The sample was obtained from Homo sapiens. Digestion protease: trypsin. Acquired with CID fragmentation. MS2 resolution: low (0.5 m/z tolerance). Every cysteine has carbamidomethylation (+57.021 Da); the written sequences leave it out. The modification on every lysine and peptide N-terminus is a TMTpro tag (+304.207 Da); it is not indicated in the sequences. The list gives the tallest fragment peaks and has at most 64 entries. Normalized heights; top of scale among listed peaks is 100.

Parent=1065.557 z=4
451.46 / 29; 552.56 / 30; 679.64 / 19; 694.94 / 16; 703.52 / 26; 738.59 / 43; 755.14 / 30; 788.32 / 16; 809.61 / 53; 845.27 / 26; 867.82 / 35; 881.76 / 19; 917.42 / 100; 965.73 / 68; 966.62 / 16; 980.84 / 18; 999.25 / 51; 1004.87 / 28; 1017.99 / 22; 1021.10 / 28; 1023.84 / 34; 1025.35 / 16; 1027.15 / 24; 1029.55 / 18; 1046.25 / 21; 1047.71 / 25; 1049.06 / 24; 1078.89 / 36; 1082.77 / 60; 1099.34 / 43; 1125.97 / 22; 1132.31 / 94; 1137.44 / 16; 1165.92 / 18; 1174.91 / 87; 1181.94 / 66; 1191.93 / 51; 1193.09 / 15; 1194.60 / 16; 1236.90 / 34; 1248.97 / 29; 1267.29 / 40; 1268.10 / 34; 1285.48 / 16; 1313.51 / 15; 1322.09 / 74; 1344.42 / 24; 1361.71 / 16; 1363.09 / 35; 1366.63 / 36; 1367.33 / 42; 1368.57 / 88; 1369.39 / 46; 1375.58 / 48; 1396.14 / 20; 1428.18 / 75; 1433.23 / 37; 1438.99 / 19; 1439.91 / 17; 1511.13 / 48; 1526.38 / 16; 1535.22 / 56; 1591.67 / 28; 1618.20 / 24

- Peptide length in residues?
  A total of 32 residues.

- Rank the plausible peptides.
  TSSVGNDILGFDSEGNVVNKPDSHGGSLEWTK 0.99

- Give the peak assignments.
  451.46 y1 | 552.56 y2 or a3 | 679.64 b4 | 738.59 y3 | 867.82 y4 | 917.42 y20+++ | 965.73 b7 | 966.62 b7 M+1 | 980.84 y5 | 999.25 b17++ | 1004.87 y22+++ | 1023.84 y23+++ | 1027.15 b24+++ | 1046.25 b25+++ | 1078.89 b8 | 1099.34 y25+++ | 1174.91 b29+++ or b9-NH3 | 1181.94 y8 | 1191.93 b9 | 1193.09 b9 M+1 | 1194.60 y28+++ | 1236.90 b30+++ | 1248.97 b10 | 1267.29 y18++ | 1322.09 b20++ | 1361.71 b21-H2O++ | 1375.58 y20++ | 1396.14 b11 | 1428.18 b22++ | 1433.23 y21++ | 1511.13 b12 | 1535.22 y23++ | 1591.67 y24++ | 1618.20 y12

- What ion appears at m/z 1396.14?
  Peak at m/z 1396.14, assigned b11: the first 11 residues (TSSVGNDILGF), charge 1+.